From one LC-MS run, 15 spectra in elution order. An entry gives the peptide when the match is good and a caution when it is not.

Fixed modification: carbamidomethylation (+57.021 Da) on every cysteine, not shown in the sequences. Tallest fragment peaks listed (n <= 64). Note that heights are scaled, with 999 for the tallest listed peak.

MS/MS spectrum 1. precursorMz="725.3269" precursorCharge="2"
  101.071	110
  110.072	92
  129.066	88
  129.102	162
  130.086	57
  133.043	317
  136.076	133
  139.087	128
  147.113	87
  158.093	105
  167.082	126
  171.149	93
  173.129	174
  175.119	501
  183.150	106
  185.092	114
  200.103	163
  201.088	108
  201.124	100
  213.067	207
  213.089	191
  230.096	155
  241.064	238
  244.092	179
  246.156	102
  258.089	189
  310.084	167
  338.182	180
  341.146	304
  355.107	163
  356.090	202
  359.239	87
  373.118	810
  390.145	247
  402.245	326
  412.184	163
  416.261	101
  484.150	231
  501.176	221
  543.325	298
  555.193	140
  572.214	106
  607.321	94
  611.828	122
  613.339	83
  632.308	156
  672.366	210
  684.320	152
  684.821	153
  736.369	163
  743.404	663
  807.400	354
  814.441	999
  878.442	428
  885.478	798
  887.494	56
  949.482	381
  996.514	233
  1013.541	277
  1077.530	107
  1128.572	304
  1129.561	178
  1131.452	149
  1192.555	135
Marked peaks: 175.119 y1 +R; 246.156 y2 +A; 359.239 y3 +L; 607.321 y5 +TM[Oxidation]; 736.369 y6 +E; 807.400 y7 +A; 878.442 y8 +A; 949.482 y9 +A; 1077.530 y10 +Q; 1192.555 y11 +D; 258.089 b2 +CP; 373.118 b3 +D; 501.176 b4 +Q; 572.214 b5 +A; 158.093 y1-NH3; 543.325 y5-CH4SO; 672.366 y6-CH4SO; 743.404 y7-CH4SO; 814.441 y8-CH4SO; 885.478 y9-CH4SO; 1013.541 y10-CH4SO; 1128.572 y11-CH4SO; 355.107 b3-H2O; 484.150 b4-NH3; 555.193 b5-NH3; 133.043 a1; 230.096 a2; 341.146 internal PDQ; 412.184 internal PDQA; 101.071 Q immonium
Interpretation: CPDQAAAETM[Oxidation]LAR
Assignment confidence: firm, 99%
Chemical formula: C57H96N18O22S2
Backbone bonds with an ion: 10 of 12
Precursor neutral mass: 1448.639 Da

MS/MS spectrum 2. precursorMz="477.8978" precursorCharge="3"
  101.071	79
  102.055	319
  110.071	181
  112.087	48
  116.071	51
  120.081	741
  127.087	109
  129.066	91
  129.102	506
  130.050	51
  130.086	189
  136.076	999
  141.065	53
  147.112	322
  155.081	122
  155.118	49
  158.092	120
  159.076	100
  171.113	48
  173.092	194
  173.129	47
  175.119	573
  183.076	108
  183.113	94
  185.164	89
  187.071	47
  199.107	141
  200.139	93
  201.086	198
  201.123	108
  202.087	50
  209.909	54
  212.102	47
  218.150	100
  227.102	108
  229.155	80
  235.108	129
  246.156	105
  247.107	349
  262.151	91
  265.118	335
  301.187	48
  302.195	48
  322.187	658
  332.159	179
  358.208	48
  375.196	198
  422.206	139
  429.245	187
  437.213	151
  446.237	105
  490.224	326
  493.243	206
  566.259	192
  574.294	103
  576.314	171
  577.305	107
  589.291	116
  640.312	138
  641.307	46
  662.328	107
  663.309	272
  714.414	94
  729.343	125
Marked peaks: 147.112 y1 +K; 218.150 y2 +A; 641.307 y5 +EFM[Oxidation]; 129.102 y1-H2O; 130.086 y1-NH3; 200.139 y2-H2O; 201.123 y2-NH3; 301.187 y3-CH4SO; 101.071 Q immonium; 102.055 E immonium; 120.081 F immonium; 136.076 Y immonium
Interpretation: KLQEYEEFM[Oxidation]AK
Assignment confidence: good, 90%
Chemical formula: C64H98N14O21S
Backbone bonds with an ion: 3 of 10
Precursor neutral mass: 1430.672 Da

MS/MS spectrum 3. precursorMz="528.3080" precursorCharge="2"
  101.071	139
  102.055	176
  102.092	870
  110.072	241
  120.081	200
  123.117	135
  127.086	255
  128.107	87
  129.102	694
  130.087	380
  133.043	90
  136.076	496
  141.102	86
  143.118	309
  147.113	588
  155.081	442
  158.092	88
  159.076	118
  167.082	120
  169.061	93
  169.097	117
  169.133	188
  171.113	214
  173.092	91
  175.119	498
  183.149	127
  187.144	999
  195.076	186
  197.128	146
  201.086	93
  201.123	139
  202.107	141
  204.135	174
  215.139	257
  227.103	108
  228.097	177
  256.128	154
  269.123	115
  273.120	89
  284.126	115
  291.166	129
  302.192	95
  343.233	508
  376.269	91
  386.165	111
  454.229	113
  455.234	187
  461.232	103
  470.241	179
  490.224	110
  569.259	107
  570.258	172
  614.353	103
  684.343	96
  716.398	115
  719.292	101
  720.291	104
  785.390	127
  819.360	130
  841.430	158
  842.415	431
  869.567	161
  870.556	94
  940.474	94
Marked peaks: 147.113 y1 +K; 343.233 y3 +PV; 215.139 b2 +TL; 129.102 y1-H2O; 130.087 y1-NH3; 197.128 b2-H2O; 187.144 a2; 386.165 internal AEQG; 101.071 Q immonium; 102.055 E immonium
Interpretation: TLAEQGIPVK
Assignment confidence: good, 90%
Chemical formula: C47H82N12O15
Backbone bonds with an ion: 3 of 9
Precursor neutral mass: 1054.601 Da

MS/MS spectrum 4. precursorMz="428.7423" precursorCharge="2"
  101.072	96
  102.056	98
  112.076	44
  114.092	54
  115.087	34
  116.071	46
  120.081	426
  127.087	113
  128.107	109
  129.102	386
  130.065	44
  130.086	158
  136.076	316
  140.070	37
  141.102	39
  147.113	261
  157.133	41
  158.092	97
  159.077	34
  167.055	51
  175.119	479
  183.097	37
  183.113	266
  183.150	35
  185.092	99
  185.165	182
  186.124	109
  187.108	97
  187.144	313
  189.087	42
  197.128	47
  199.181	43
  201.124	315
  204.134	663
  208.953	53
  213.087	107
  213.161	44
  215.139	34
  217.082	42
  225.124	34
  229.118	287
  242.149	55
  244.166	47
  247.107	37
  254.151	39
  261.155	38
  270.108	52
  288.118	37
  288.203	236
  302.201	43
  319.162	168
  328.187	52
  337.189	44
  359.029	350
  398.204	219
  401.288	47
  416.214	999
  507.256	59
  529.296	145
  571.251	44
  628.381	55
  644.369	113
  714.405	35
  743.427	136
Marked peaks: 147.113 y1 +K; 204.134 y2 +G; 319.162 y3 +D; 416.214 y4 +P; 529.296 y5 +I; 229.118 b2 +LD; 328.187 b3 +V; 129.102 y1-H2O; 130.086 y1-NH3; 186.124 y2-H2O; 187.108 y2-NH3; 398.204 y4-H2O; 201.124 a2; 270.108 internal PDG
Interpretation: LDVIPDGK
Assignment confidence: firm, 99%
Chemical formula: C38H65N9O13
Backbone bonds with an ion: 6 of 7
Precursor neutral mass: 855.470 Da

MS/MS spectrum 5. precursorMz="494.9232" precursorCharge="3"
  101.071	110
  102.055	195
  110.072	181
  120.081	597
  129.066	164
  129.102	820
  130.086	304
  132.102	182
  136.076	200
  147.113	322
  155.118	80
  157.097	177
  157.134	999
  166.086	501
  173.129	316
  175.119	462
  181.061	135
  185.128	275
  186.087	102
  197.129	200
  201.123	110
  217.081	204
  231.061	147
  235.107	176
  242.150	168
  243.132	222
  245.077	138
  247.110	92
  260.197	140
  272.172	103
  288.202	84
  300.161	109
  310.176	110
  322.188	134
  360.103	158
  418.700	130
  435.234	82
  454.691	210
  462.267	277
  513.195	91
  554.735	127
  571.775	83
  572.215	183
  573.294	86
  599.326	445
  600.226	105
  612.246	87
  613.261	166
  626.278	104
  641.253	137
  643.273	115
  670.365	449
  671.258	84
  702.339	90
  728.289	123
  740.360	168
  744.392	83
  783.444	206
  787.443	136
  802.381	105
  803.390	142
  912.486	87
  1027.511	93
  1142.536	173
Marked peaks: 175.119 y1 +R; 288.202 y2 +L; 462.267 y4 +SS; 599.326 y5 +H; 300.161 y5^2; 670.365 y6 +A; 783.444 y7 +L; 912.486 y8 +E; 1027.511 y9 +D; 1142.536 y10 +D; 571.775 y10^2; 185.128 b2 +AL; 242.150 b3 +G; 157.134 a2; 322.188 internal LAH; 360.103 internal DDE; 102.055 E immonium; 110.072 H immonium
Interpretation: ALGVDDELAHSSLR
Assignment confidence: firm, 99%
Chemical formula: C62H103N19O23
Backbone bonds with an ion: 11 of 13
Precursor neutral mass: 1481.748 Da

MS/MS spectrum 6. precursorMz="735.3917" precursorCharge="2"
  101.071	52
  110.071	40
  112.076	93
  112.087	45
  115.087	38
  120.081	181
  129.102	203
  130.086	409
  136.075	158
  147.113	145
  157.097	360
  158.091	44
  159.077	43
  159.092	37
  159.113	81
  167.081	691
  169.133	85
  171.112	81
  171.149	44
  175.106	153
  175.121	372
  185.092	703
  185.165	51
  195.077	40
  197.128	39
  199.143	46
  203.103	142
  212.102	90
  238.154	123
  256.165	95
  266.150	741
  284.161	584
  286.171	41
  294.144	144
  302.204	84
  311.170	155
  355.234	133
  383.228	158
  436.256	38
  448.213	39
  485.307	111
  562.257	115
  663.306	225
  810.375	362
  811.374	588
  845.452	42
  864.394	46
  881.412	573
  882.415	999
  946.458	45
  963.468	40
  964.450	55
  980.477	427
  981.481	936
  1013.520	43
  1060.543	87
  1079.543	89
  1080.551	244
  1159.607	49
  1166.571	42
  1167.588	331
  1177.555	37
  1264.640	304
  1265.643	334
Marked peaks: 147.113 y1 +K; 485.307 y5; 845.452 y8 +SCL; 1060.543 y10 +SQ; 1159.607 y11 +V; 212.102 b2 +NP; 311.170 b3 +V; 129.102 y1-H2O; 130.086 y1-NH3; 195.077 b2-NH3; 294.144 b3-NH3; 101.071 Q immonium
Interpretation: NPVVSQSCLGPALK
Assignment confidence: good, 90%
Chemical formula: C63H108N18O20S
Backbone bonds with an ion: 6 of 13
Precursor neutral mass: 1468.769 Da

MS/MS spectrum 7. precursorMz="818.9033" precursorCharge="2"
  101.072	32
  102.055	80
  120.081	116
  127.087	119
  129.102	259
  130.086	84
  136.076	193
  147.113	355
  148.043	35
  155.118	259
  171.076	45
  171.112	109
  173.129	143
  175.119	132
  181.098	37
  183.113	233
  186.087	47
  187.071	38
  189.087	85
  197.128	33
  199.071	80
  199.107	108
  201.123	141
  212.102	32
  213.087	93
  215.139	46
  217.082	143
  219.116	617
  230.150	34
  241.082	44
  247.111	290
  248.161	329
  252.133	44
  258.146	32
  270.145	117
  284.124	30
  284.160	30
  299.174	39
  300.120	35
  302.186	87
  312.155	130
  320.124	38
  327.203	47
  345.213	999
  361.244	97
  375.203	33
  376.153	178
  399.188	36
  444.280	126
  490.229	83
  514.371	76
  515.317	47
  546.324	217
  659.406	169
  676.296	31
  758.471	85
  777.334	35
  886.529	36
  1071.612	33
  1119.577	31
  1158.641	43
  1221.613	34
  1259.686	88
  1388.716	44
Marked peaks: 147.113 y1 +K; 248.161 y2 +T; 345.213 y3 +P; 444.280 y4 +V; 515.317 y5 +A; 1119.577 y11; 201.123 b2 +LS; 129.102 y1-H2O; 130.086 y1-NH3; 230.150 y2-H2O; 327.203 y3-H2O; 183.113 b2-H2O; 270.145 b3-H2O; 399.188 b4-H2O; 173.129 a2; 320.124 internal DGF; 375.203 internal GFVA; 102.055 E immonium; 120.081 F immonium
Interpretation: LSSETDADGFVAVPTK
Assignment confidence: good, 90%
Chemical formula: C71H113N17O27
Backbone bonds with an ion: 7 of 15
Precursor neutral mass: 1635.792 Da
Likely interfering peptide: M[Oxidation]VETSGQQVLGQITK (2+), giving 247.111 b2; 361.244 y3; 376.153 b3; 546.324 y5; 659.406 y6; 758.471 y7; 886.529 y8; 1071.612 y10; 1158.641 y11

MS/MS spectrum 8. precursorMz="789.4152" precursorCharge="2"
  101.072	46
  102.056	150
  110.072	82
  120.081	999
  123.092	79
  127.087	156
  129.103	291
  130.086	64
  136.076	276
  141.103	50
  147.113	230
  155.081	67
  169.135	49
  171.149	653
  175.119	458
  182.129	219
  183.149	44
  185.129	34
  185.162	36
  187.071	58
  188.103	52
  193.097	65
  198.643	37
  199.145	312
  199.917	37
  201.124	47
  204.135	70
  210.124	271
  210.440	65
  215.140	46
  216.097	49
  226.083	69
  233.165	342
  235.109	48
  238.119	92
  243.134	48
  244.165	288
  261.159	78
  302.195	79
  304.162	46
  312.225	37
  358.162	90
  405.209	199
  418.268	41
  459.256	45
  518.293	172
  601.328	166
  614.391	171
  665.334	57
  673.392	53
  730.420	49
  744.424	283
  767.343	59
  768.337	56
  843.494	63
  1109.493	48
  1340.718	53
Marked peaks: 147.113 y1 +K; 244.165 y2 +P; 459.256 y4 +NT; 673.392 y6 +TI; 744.424 y7 +A; 843.494 y8 +V; 261.159 b2 +LF; 405.209 b4 +SG; 129.103 y1-H2O; 130.086 y1-NH3; 233.165 a2; 120.081 F immonium
Interpretation: LFSGDTNVATINTPK
Assignment confidence: firm, 99%
Chemical formula: C69H112N18O24
Backbone bonds with an ion: 8 of 14
Precursor neutral mass: 1576.816 Da

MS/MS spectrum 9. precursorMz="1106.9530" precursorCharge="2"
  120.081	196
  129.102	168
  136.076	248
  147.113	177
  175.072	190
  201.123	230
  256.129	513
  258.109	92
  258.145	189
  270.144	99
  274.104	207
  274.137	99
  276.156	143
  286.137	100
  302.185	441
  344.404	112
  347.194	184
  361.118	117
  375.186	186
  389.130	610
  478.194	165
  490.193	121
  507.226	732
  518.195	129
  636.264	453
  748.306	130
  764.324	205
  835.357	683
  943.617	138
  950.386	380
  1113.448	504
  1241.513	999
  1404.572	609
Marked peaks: 147.113 y1 +K; 276.156 y2 +E; 347.194 y3 +A; 507.226 y4 +C; 636.264 y5 +E; 764.324 y6 +Q; 835.357 y7 +A; 950.386 y8 +D; 1113.448 y9 +Y; 1241.513 y11 +GA; 1404.572 y12 +Y; 175.072 b2 +SS; 274.137 b3 +V; 375.186 b4 +T; 129.102 y1-H2O; 258.145 y2-H2O; 490.193 y4-NH3; 256.129 b3-H2O; 201.123 internal VT; 258.109 internal QE; 274.104 internal TGD; 361.118 internal ECA; 389.130 internal TGDD; 478.194 internal YDAQ; 120.081 F immonium; 136.076 Y immonium
Interpretation: SSVTGDDFYGAYDAQECAEK
Assignment confidence: firm, 99%
Chemical formula: C93H133N23O38S
Backbone bonds with an ion: 14 of 19
Precursor neutral mass: 2211.891 Da

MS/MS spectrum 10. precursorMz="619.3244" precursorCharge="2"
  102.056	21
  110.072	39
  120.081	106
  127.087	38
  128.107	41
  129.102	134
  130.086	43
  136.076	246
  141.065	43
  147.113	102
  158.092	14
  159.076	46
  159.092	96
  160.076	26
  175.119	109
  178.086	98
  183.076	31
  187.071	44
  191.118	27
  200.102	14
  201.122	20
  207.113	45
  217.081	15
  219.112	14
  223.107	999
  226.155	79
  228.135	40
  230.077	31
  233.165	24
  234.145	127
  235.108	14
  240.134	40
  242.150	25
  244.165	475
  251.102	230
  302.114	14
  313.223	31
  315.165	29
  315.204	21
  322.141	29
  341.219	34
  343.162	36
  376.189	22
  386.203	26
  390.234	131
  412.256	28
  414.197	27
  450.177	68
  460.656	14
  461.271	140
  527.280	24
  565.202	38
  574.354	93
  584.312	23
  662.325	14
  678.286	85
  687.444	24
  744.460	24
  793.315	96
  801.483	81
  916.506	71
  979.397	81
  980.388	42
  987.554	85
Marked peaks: 147.113 y1 +K; 234.145 y2 +S; 390.234 y4 +GV; 461.271 y5 +A; 574.354 y6 +L; 687.444 y7 +L; 744.460 y8 +G; 801.483 y9 +G; 916.506 y10 +D; 987.554 y11 +A; 251.102 b2 +SY; 322.141 b3 +A; 129.102 y1-H2O; 130.086 y1-NH3; 315.204 y3-H2O; 223.107 a2; 159.076 internal AD-CO; 187.071 internal AD; 207.113 internal YA-CO; 228.135 internal GGL; 230.077 internal DGG; 235.108 internal YA; 242.150 internal LAG; 315.165 internal AGVS; 341.219 internal GGLL; 343.162 internal DGGL; 136.076 Y immonium
Interpretation: SYADGGLLAGVSK
Assignment confidence: firm, 99%
Chemical formula: C54H88N14O19
Backbone bonds with an ion: 10 of 12
Precursor neutral mass: 1236.634 Da

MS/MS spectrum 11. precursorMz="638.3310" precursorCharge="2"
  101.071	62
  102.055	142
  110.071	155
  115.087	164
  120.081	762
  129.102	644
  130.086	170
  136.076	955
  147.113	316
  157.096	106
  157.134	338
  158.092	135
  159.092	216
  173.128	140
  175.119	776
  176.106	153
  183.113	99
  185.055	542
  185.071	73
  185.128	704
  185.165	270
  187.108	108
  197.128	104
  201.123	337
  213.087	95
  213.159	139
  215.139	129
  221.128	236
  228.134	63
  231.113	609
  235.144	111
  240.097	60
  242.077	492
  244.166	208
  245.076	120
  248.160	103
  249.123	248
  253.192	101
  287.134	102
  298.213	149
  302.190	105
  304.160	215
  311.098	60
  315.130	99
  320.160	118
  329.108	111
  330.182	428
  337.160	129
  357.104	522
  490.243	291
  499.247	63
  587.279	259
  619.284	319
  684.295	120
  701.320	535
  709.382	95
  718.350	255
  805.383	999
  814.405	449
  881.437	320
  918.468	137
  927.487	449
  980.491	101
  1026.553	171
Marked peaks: 147.113 y1 +K; 248.160 y2 +T; 805.383 y7; 918.468 y8 +I; 814.405 b7; 129.102 y1-H2O; 130.086 y1-NH3; 330.182 a3
Interpretation: KNDIDIDDVTK
Assignment confidence: good, 90%
Chemical formula: C53H90N14O22
Backbone bonds with an ion: 5 of 10
Precursor neutral mass: 1274.647 Da

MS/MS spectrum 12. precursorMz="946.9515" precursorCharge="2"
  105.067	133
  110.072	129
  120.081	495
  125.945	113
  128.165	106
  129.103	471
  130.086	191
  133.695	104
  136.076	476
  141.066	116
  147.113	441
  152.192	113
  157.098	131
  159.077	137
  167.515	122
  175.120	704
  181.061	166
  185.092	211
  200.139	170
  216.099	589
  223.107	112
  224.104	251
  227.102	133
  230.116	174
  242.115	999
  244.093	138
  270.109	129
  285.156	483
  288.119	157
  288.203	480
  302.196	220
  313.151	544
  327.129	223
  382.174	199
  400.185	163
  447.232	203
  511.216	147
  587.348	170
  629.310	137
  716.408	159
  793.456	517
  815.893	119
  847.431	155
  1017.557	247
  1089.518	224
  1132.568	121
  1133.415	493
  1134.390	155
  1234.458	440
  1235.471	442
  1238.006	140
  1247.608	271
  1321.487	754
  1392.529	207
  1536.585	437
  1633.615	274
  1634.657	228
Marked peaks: 175.120 y1 +R; 288.203 y2 +I; 793.456 y7; 1017.557 y9 +SH; 1132.568 y10 +D; 1247.608 y11 +D; 288.119 b3 +[Acetyl]-SGT; 270.109 b3-H2O; 327.129 b4-H2O; 159.077 a2; 216.099 internal GTG; 110.072 H immonium; 120.081 F immonium
Interpretation: [Acetyl]-SGTGTTVDDSHGFSLTIR
Assignment confidence: good, 90%
Chemical formula: C79H125N23O31
Backbone bonds with an ion: 7 of 17
Precursor neutral mass: 1891.888 Da

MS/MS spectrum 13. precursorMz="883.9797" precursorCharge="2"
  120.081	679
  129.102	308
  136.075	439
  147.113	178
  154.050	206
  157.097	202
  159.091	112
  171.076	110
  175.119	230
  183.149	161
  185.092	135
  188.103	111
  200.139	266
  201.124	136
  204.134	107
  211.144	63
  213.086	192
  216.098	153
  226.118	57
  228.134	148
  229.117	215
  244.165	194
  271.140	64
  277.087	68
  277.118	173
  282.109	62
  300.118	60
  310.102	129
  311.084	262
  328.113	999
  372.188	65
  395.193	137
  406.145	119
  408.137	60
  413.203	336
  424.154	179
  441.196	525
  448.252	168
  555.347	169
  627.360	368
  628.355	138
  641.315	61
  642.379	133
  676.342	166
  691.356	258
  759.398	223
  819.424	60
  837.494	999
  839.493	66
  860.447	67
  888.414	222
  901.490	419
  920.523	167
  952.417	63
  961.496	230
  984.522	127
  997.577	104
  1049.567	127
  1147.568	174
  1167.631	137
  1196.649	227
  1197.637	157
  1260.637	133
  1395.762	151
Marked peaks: 147.113 y1 +K; 244.165 y2 +P; 555.347 y5 +PLT; 642.379 y6 +S; 1395.762 y13; 157.097 b2 +GV; 271.140 b3 +N; 372.188 b4 +T; 129.102 a2
Interpretation: GVNTPDSVLEISPLTPK
Assignment confidence: good, 90%
Chemical formula: C78H131N19O27
Backbone bonds with an ion: 7 of 16
Precursor neutral mass: 1765.945 Da

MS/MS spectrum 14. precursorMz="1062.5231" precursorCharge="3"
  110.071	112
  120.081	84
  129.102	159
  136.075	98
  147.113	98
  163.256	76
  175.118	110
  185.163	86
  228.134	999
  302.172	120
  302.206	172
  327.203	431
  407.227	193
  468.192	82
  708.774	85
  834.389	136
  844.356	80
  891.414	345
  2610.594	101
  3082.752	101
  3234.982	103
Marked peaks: 147.113 y1 +K; 407.227 y3 +PY; 834.389 y7; 891.414 y8 +G; 228.134 b2 +VQ; 327.203 b3 +V; 129.102 y1-H2O; 136.075 Y immonium
Interpretation: VQVVMNTEGRPLDADIELWQGPDNTPYK
Assignment confidence: tentative, 60%
Precursor neutral mass: 3184.547 Da

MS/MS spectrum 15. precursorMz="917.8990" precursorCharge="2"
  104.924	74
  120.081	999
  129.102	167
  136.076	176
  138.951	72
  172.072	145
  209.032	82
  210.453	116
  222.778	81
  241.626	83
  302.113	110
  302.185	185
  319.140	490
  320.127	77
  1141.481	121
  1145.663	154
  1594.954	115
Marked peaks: 1141.481 y10; 172.072 b2 +NG; 319.140 b3 +F; 129.102 y1-H2O; 302.113 b3-NH3; 320.127 internal DFG; 120.081 F immonium
Interpretation: NGFIDFGWDSFDDATK
Assignment confidence: tentative, 60%
Precursor neutral mass: 1833.783 Da

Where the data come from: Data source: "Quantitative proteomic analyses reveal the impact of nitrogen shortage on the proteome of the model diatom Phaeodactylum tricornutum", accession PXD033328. The sample under study is from Phaeodactylum tricornutum. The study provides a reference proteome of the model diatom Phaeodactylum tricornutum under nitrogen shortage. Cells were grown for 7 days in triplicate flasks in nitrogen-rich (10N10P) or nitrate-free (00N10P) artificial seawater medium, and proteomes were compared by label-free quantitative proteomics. Sample details: strain: Pt1 CCMP2561; material: cells; time: 7 days. The peptides result from digestion with trypsin. Acquired on Q Exactive HF with HCD.